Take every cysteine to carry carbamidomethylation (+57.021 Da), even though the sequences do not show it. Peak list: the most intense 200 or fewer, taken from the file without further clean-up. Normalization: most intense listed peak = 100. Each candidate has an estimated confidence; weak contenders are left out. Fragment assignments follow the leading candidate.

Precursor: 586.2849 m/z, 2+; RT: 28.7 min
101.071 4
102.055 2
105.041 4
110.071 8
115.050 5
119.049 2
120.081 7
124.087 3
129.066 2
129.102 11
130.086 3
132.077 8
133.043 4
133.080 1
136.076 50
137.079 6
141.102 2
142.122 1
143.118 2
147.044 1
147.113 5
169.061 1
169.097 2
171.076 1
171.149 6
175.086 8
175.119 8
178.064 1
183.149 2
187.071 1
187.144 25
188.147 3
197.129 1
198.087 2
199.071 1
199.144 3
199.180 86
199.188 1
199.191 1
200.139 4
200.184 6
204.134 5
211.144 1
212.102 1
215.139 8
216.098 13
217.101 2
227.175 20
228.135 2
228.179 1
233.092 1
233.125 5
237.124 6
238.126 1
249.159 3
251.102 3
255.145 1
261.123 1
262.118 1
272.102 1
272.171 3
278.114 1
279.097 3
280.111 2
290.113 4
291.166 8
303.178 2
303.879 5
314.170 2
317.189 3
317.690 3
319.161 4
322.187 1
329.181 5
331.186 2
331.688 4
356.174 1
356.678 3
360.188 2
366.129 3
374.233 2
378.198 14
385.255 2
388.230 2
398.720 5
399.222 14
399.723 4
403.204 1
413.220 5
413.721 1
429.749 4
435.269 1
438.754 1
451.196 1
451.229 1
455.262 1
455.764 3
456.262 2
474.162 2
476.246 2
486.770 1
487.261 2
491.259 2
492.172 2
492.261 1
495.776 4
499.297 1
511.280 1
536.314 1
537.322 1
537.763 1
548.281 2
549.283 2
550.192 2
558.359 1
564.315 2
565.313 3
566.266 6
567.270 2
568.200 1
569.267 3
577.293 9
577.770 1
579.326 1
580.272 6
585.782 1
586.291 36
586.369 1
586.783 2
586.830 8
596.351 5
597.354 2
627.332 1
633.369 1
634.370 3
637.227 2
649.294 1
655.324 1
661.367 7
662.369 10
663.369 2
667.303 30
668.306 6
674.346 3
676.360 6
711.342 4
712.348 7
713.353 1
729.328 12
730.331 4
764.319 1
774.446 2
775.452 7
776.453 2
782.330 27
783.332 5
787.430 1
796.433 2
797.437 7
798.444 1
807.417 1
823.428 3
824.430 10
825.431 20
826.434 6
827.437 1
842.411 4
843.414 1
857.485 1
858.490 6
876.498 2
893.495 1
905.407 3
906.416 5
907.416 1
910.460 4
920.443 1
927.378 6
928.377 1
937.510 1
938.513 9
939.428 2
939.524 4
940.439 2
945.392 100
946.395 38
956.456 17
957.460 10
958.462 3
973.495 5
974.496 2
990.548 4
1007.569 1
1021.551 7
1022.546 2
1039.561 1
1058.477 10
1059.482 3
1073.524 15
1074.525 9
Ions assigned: y1 at 147.113; y2 at 204.134; y3 at 291.166; y4 at 378.198; y5 at 580.272; y6 at 667.303; y7 at 782.330; y8 at 945.392; y9 at 1058.477; b2 at 227.175; y1-H2O at 129.102; y1-NH3 at 130.086; y4-H2O at 360.188; y6-H2O at 649.294; y7-H2O at 764.319; y8-H2O at 927.378; a2 at 199.180; p-NH3++ at 577.770; int. YD-CO at 251.102; int. SW(+15.99)-CO at 262.118; int. SW(+15.99)-H2O at 272.102; int. YD at 279.097; int. SW(+15.99) at 290.113; int. YDS at 366.129; int. DSW(+15.99)S at 492.172; int. YDSW(+15.99) at 568.200; immonium Y at 136.076; immonium Y isotope at 137.079; b2 isotope at 228.179; y6 isotope at 668.306; y7 isotope at 783.332; y8-H2O isotope at 928.377; y8 isotope at 946.395; y9 isotope at 1059.482
Best match: LIYDSW(+15.99)SSGK (very likely, 90%)
Molecular formula: C53H78N12O18 | Monoisotopic mass: 1170.5557 Da | Backbone bonds with an ion: 9 of 9 | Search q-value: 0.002 | Measured neutral mass: 1170.555 Da

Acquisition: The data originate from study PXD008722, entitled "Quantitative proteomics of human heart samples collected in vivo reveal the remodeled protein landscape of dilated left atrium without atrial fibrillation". Sample from Homo sapiens. Sample conditions: material: right atrium biopsy; clinical group: mitral valve regurgitation; fraction: 8. Enzyme: trypsin. For these measurements the instrument was Q Exactive and fragmentation was done by HCD.